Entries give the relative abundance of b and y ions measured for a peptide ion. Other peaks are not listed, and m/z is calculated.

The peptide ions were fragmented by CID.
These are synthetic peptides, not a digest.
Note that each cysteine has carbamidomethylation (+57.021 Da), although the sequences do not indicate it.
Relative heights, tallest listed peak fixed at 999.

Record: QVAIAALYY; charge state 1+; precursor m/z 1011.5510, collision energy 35
299.171 [5] b3
345.145 [8] y2
412.255 [30] b4
458.229 [7] y3
483.293 [49] b5
529.266 [8] y4
554.330 [163] b6
600.303 [22] y5
667.414 [456] b7
713.387 [39] y6
784.424 [32] y7
830.477 [999] b8
883.492 [1] y8

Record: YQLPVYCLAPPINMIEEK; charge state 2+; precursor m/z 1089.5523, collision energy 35
405.198 [31] y3
405.213 [31] b3
502.266 [2] b4
518.282 [9] y4
535.781 [7] y9^2+
571.300 [6] y10^2+
601.334 [21] b5
649.323 [11] y5
763.365 [52] y6
764.398 [65] b6
789.389 [10] y13^2+
876.450 [8] y7
887.449 [250] y15^2+
924.428 [82] b7
943.991 [139] y16^2+
973.502 [41] y8
1008.021 [20] y17^2+
1037.512 [106] b8
1070.555 [999] y9
1108.550 [280] b9
1141.592 [217] y10
1205.602 [13] b10
1254.676 [78] y11
1302.655 [7] b11
1414.707 [96] y12
1415.739 [99] b12
1529.782 [6] b13
1577.770 [50] y13
1660.823 [12] b14
1676.839 [2] y14
1773.891 [87] y15
1773.907 [87] b15
1886.975 [10] y16
1902.949 [5] b16

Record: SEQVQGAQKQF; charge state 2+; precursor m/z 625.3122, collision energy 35
217.082 [27] b2
294.145 [55] y2
311.171 [2] y5^2+
345.140 [79] b3
403.711 [3] y7^2+
422.240 [92] y3
444.209 [131] b4
453.246 [1] y8^2+
478.743 [112] b9^2+
517.275 [117] y9^2+
542.773 [999] b10^2+
550.298 [46] y4
572.267 [115] b5
581.796 [5] y10^2+
621.336 [1] y5
629.289 [12] b6
678.357 [133] y6
700.326 [82] b7
806.416 [53] y7
828.385 [157] b8
905.484 [34] y8
956.480 [127] b9
1033.542 [15] y9
1084.538 [22] b10

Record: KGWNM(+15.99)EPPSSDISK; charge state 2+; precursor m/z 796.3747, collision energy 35
234.145 [45] y2
347.229 [123] y3
367.190 [23] y7^2+
372.203 [49] b3
415.716 [18] y8^2+
430.192 [12] b7^2+
462.256 [86] y4
480.238 [16] y9^2+
486.246 [58] b4
522.234 [38] b9^2+
549.288 [90] y5
623.264 [56] b11^2+
633.281 [60] b5
636.320 [71] y6
703.816 [125] y12^2+
723.322 [186] b13^2+
732.327 [370] y13^2+
733.373 [111] y7
762.324 [458] b6
830.425 [999] y8
859.377 [44] b7
956.429 [13] b8
959.468 [115] y9
1043.462 [57] b9
1106.503 [127] y10
1220.546 [55] y11
1245.521 [208] b11
1358.604 [186] b12
1406.626 [9] y12
1445.637 [98] b13
1463.647 [77] y13

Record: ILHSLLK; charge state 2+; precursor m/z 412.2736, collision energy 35
147.113 [51] y1
226.137 [3] b4^2+
227.175 [184] b2
260.197 [31] y2
299.190 [570] y5^2+
339.221 [7] b6^2+
355.732 [225] y6^2+
364.234 [105] b3
373.281 [21] y3
451.266 [54] b4
460.313 [155] y4
564.350 [95] b5
597.372 [999] y5
677.434 [121] b6
710.456 [127] y6

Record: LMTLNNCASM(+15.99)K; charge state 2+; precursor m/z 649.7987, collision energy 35
245.132 [197] b2
294.148 [136] y2
346.180 [266] b3
381.180 [375] y3
420.671 [47] y7^2+
452.217 [188] y4
459.264 [164] b4
477.213 [737] y8^2+
527.736 [919] y9^2+
573.307 [185] b5
593.257 [339] y10^2+
612.248 [364] y5
687.349 [71] b6
726.291 [509] y6
840.334 [999] y7
847.380 [55] b7
918.417 [142] b8
953.418 [409] y8
1005.449 [51] b9
1054.466 [962] y9
1152.485 [148] b10
1185.506 [9] y10

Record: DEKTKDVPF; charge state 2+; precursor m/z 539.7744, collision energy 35
166.086 [64] y1
245.077 [70] b2
263.139 [999] y2
359.174 [17] b6^2+
362.207 [157] y3
373.172 [65] b3
417.740 [380] y7^2+
457.235 [496] b8^2+
474.219 [183] b4
477.234 [16] y4
482.261 [642] y8^2+
602.314 [59] b5
605.329 [71] y5
706.377 [231] y6
717.341 [125] b6
816.410 [850] b7
834.472 [92] y7
913.463 [100] b8
963.515 [6] y8

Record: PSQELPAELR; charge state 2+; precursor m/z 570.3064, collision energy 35
417.246 [65] y3
488.283 [104] y4
521.780 [47] y9^2+
555.277 [489] b5
585.336 [924] y5
652.330 [35] b6
698.420 [999] y6
723.367 [21] b7
827.462 [680] y7
852.410 [160] b8
955.521 [350] y8
965.494 [34] b9
1042.553 [291] y9

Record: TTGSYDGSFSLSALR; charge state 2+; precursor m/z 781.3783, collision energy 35
260.124 [21] b3
288.203 [128] y2
347.156 [55] b4
359.240 [111] y3
397.232 [85] y7^2+
446.272 [411] y4
510.219 [157] b5
559.356 [300] y5
608.304 [87] y11^2+
625.246 [268] b6
646.388 [687] y6
680.331 [272] y13^2+
682.268 [110] b7
730.854 [245] y14^2+
793.457 [543] y7
880.489 [312] y8
916.368 [190] b9
937.510 [739] y9
1003.400 [73] b10
1052.537 [999] y10
1116.484 [95] b11
1203.516 [101] b12
1215.600 [364] y11
1274.554 [9] b13
1359.654 [268] y13
1387.638 [114] b14

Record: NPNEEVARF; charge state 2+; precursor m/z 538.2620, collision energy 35
166.086 [19] y1
212.103 [73] b2
311.171 [2] y5^2+
322.187 [137] y2
326.146 [21] b3
375.693 [1] y6^2+
393.224 [236] y3
432.714 [147] y7^2+
455.723 [451] b8^2+
481.241 [999] y8^2+
492.293 [181] y4
584.231 [46] b5
621.336 [253] y5
683.299 [47] b6
750.378 [275] y6
754.337 [33] b7
864.421 [143] y7
910.438 [22] b8
961.474 [11] y8

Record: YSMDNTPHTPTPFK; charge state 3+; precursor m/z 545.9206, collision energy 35
196.121 [1] y3^2+
251.103 [106] b2
294.181 [1] y2
295.171 [1] y5^2+
345.695 [2] y6^2+
382.143 [6] b3
391.234 [13] y3
414.224 [6] y7^2+
462.751 [52] y8^2+
473.690 [5] b8^2+
497.170 [29] b4
513.274 [25] y9^2+
524.214 [21] b9^2+
570.296 [81] y10^2+
572.740 [3] b10^2+
589.334 [28] y5
611.213 [8] b5
623.264 [2] b11^2+
627.809 [191] y11^2+
690.382 [13] y6
693.330 [999] y12^2+
712.261 [3] b6
736.846 [448] y13^2+
745.324 [11] b13^2+
809.313 [1] b7
827.441 [3] y7
924.494 [20] y8
946.372 [2] b8
1025.542 [3] y9
1047.420 [1] b9
1139.584 [1] y10
1254.611 [1] y11